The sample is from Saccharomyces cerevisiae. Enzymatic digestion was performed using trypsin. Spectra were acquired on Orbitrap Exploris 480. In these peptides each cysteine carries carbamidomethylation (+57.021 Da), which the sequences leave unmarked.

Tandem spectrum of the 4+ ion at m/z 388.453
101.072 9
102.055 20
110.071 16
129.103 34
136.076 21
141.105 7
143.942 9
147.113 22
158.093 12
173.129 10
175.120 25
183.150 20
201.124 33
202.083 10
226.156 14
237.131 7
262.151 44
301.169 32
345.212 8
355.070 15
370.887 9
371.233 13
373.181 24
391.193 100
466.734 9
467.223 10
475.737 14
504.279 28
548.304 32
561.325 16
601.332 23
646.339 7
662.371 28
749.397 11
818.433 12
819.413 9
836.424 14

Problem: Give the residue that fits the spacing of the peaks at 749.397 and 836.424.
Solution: The two peaks differ by 87.027; this matches serine (S), residue mass 87.032.

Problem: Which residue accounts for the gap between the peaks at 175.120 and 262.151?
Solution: The residue mass of serine (S) is 87.032, which matches the gap of 87.031.

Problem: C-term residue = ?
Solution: R = arginine.

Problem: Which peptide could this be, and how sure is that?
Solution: KPHVASESNPIESR
Certainty: 99%

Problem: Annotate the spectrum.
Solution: 175.12 y1, 262.15 y2, 391.19 y3, 504.28 y4, 601.33 y5, 301.17 y5(2+), 226.16 b2, 749.40 b7, 836.42 b8, 475.74 b9(2+), 158.09 y1-17, 373.18 y3-18, 466.73 b9-18(2+), 467.22 b9-17(2+), 202.08 internal-SN, 102.06 immonium E, 110.07 immonium H

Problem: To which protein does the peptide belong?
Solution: Heme A synthase COX15 (COX15, P40086), residues 66 to 79.